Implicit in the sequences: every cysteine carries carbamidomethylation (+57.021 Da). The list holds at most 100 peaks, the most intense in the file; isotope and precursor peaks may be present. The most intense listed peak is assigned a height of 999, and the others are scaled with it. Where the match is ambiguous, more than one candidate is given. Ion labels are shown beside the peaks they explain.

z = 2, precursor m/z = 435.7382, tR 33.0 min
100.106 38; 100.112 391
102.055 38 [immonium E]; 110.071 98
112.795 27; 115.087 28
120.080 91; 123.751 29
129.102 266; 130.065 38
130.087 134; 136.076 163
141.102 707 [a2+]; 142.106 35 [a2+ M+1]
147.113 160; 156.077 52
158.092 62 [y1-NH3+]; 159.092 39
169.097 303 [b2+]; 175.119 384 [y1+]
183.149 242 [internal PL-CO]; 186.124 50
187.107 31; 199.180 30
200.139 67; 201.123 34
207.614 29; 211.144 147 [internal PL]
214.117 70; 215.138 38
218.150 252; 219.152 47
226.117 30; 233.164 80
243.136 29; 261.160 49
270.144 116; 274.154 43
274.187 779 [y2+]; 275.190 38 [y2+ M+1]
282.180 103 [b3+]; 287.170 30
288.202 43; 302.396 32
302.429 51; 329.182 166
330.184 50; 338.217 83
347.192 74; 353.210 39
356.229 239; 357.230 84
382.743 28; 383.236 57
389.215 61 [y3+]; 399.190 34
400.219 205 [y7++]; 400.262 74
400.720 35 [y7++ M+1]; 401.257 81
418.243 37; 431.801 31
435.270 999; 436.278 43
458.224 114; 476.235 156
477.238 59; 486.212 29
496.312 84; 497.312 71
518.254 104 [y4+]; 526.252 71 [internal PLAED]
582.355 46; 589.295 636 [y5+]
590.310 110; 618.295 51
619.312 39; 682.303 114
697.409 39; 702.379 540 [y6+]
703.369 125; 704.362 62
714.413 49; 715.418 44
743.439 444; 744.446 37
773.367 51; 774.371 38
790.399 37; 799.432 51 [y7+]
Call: APLAEDVR
Match probability: 99%
Explained intensity: 41% | Backbone bonds with an ion: 7 of 7 | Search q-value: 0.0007 | Protein match: Apolipoprotein A-IV (APOA4, P06727) | Location: 268-275 | Peptide ends: one end was not made by the enzyme

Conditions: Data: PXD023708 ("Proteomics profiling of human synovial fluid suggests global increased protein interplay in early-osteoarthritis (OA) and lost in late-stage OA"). The sample was prepared from Homo sapiens. Experimental condition: material: synovial fluid; clinical group: knee osteoarthritis. Protein digestion was performed with trypsin. Fragmentation was carried out by HCD, with Q Exactive HF-X as the instrument.